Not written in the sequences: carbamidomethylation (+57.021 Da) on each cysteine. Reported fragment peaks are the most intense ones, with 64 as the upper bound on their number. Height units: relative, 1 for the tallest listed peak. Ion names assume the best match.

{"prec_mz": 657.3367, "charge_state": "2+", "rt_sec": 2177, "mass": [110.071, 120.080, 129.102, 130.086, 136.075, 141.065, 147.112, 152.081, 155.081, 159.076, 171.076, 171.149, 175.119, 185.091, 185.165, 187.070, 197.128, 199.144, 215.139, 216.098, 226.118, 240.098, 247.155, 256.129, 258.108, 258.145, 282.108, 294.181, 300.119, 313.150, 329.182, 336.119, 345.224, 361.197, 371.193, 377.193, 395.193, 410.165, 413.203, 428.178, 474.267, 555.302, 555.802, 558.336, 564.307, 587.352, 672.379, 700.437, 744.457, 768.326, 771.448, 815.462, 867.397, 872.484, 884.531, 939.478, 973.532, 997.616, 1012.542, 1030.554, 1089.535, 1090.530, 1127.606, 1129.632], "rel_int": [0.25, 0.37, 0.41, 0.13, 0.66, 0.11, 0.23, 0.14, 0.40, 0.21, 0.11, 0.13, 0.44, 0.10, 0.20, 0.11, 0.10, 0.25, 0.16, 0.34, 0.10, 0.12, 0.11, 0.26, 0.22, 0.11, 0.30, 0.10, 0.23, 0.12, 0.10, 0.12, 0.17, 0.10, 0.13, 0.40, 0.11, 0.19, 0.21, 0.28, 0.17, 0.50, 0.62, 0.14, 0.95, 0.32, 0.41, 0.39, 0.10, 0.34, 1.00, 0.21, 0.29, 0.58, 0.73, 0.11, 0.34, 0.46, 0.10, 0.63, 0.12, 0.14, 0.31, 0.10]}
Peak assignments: 175.119 y(1), 345.224 y(3), 474.267 y(4), 587.352 y(5), 700.437 y(6), 815.462 y(7), 872.484 y(8), 973.532 y(9), 1030.554 y(10), 1127.606 y(11), 564.307 y(11)++, 187.070 b(2), 1012.542 y(10)-H2O, 555.302 y(11)-H2O++, 159.076 a(2), 256.129 a(3), 216.098 internal-GTG, 313.150 internal-PGTG, 428.178 internal-PGTGD, 555.802 y(11)-H2O++ isotope
Proposed sequence: GEPGTGDIIQ[Deamidated]AVR [0.98]
Mods: deamidation on Q10
Elemental formula: C55H92N16O21
Monoisotopic mass: 1312.6623 Da
Bonds covered: 10 of 12
Protein's organism: Prevotella intermedia
Precursor neutral mass: 1312.659 Da
Order taken from the database: G1-E2, A11-V12

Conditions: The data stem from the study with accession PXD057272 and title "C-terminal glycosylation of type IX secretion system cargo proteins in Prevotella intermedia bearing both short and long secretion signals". The sample material stems from Prevotella intermedia ATCC 25611 = DSM 20706. Sample conditions: strain: ATCC 25611; medium: brain-heart infusion and tryptic soy broth with hemin, vitamin K and cysteine; time: 24 h growth. Peptides were produced with trypsin as the protease. Measurements were performed with Orbitrap Fusion Lumos as the instrument.